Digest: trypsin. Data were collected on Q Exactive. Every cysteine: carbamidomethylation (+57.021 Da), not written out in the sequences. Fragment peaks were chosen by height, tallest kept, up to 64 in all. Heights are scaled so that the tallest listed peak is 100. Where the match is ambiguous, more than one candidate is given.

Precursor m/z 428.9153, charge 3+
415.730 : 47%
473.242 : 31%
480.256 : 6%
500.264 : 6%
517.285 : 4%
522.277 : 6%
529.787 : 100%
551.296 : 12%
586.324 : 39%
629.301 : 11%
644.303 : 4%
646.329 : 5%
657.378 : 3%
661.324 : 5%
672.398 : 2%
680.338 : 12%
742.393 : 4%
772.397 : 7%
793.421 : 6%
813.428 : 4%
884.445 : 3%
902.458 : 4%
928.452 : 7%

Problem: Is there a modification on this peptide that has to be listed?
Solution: No.

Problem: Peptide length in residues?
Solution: 11 residues in total.

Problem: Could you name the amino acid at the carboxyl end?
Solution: R (arginine).

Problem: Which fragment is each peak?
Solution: 517.29 is y4, 646.33 is y5 +E, 415.73 is y7++ +AI, 473.24 is y8++ +D, 529.79 is y9++ +L, 586.32 is y10++ +L, 500.26 is y4-NH3, 629.30 is y5-NH3, 742.39 is y6-NH3, 813.43 is y7-NH3, 928.45 is y8-NH3

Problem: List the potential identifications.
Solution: LLLDAIEGERR, probability 99%

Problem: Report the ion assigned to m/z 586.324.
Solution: The peak at m/z 586.324 is assigned to y10++, which represents the last 10 residues (LLDAIEGERR), charge 2+.

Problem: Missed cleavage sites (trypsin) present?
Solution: It contains 1, located after R10.

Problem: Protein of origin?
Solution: Glucose-6-phosphate 1-dehydrogenase 2, chloroplastic (G6PD2, Q9FY99), residues 526 to 536; it is shared, with other genes numbering 9.